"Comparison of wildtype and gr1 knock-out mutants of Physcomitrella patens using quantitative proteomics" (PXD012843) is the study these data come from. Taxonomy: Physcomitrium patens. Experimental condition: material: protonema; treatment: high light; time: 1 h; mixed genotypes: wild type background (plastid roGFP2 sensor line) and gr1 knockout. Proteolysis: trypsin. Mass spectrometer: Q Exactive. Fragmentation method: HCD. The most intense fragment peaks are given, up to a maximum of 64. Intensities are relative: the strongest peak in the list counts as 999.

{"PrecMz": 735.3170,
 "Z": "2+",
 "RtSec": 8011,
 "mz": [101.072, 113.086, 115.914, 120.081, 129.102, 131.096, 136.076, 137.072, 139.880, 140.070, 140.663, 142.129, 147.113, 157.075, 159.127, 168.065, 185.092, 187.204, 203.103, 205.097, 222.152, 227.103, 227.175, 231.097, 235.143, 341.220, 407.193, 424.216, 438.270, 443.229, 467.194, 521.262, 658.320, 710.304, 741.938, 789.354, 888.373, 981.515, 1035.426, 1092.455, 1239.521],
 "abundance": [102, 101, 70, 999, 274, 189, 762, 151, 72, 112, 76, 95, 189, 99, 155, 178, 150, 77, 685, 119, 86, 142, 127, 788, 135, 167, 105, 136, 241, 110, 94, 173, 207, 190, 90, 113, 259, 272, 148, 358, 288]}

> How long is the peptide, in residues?
It contains 12 residues.

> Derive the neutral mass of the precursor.
Using (m/z − 1.00728) × 2, the mass is 1468.619 Da.

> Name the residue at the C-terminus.
It is lysine (K).

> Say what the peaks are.
y1 +K at 147.113 | y3 +NY at 424.216 | y5 +AY at 658.320 | y7 +DD at 888.373 | y8 +F at 1035.426 | y9 +G at 1092.455 | y10 +F at 1239.521 | b2 +TE at 231.097 | y1-H2O at 129.102 | y3-NH3 at 407.193 | a2 at 203.103 | int FG at 205.097 | int FGFD at 467.194 | imm. F at 120.081 | imm. Y at 136.076

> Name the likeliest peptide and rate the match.
TEFGFDDAYNYK
Est. probability: 0.99

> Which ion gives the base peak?
You are looking at imm. F at m/z 120.081, which corresponds to the immonium ion of phenylalanine.